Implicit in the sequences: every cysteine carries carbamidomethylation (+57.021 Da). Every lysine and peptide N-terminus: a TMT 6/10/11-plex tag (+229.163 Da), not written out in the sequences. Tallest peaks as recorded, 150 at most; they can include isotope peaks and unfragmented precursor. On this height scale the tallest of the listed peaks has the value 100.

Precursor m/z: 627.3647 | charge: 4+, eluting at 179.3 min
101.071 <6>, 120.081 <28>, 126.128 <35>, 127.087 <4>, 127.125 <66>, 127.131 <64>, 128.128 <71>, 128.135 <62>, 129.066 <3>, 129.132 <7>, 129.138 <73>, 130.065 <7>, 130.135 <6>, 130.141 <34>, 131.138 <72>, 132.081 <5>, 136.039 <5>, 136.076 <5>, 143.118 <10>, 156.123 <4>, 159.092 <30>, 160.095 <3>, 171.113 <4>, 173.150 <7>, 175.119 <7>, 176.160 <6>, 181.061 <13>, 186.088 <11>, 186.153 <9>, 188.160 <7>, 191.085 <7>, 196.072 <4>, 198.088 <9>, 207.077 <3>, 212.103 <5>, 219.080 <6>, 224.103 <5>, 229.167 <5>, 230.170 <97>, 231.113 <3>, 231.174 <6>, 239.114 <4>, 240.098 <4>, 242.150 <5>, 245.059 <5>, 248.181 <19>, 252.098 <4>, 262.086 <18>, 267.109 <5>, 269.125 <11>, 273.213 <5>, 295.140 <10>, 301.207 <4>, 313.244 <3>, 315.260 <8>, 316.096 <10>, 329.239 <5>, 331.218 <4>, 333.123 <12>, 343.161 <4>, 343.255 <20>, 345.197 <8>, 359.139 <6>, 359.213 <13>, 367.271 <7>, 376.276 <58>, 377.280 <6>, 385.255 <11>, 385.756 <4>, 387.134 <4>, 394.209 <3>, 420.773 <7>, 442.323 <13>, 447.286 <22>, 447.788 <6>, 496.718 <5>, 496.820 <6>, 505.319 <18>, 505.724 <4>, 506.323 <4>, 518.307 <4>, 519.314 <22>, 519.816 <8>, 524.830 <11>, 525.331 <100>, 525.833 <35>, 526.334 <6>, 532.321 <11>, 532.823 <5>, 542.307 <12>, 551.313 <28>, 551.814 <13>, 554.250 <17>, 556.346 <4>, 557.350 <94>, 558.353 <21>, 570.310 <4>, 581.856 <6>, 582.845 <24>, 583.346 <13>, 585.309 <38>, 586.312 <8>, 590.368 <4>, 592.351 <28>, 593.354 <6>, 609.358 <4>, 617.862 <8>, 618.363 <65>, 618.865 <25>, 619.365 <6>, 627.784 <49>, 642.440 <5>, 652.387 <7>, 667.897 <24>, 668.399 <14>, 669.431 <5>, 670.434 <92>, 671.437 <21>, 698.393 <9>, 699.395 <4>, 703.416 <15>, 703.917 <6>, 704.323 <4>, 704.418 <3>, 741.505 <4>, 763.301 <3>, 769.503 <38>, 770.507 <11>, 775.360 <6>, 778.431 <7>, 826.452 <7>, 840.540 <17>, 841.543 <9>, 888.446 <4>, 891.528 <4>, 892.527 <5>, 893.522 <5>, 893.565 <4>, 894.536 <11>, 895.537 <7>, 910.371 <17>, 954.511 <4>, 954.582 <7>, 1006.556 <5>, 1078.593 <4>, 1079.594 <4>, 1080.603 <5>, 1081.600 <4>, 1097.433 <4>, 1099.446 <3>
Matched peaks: y1 +K (376.276) | y2^2 +K (367.271) | y3 +C (893.565) | y3^2 (447.286) | y4^2 +V (496.820) | y5^2 +G (525.331) | y6^2 +D (582.845) | y7^2 +A (618.363) | y8^2 +V (667.897) | y9^2 +A (703.416) | b1 +L (343.255) | b2 +V (442.323) | b3 +D (557.350) | b4 +L (670.434) | b5 +V (769.503) | b6 +A (840.540) | b7 +N (954.582) | y7-H2O^2 (609.358) | a1 (315.260) | a4 (642.440) | a5 (741.505) | int(VA-CO) (143.118) | int(VA) (171.113) | int(AN) (186.088) | int(M[+15.9949]A-CO) (191.085) | int(M[+15.9949]A) (219.080) | int(AVA) (242.150) | int(NM[+15.9949]) (262.086) | int(ANM[+15.9949]) (333.123) | int(VADG) (343.161) | cleaved tag (230.170) | tag reporter (126.128) | tag reporter (127.125) | tag reporter (127.131) | tag reporter (128.128) | tag reporter (128.135) | tag reporter (129.132) | tag reporter (129.138) | tag reporter (130.135) | tag reporter (130.141) | tag reporter (131.138) | cleaved tag iso1 (231.174) | y1 iso1 (377.280) | y3^2 iso1 (447.788) | y5^2 iso1 (525.833) | y5^2 iso2 (526.334) | b3 iso1 (558.353) | y6^2 iso1 (583.346) | y7^2 iso1 (618.865) | y7^2 iso2 (619.365) | y8^2 iso1 (668.399) | b4 iso1 (671.437) | y9^2 iso1 (703.917) | y9^2 iso2 (704.418) | b5 iso1 (770.507) | b6 iso1 (841.543)
Match: LVDLVANM[+15.9949]AVADGVCKK
ID confidence: almost certain
Next best: none in contention
PTMs: oxidation on M8
Calculated monoisotopic mass: 2505.4267 Da
Share of listed intensity explained: 65%
Bonds covered: 16 of 16
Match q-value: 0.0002
Taxon: Emiliania huxleyi
Another precursor seems to contribute: GQCEALQTLFEK, charge 3, m/z 628.01; its peaks: y2 (505.319) | y3 (652.387) | b4 (704.323) | b5 (775.360) | b6 (888.446)

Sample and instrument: Material from Emiliania huxleyi was analysed. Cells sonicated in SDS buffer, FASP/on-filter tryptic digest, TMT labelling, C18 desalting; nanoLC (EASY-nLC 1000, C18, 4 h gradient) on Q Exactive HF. Protein cleavage by trypsin. The instrument was Q Exactive HF, and the fragmentation method was HCD.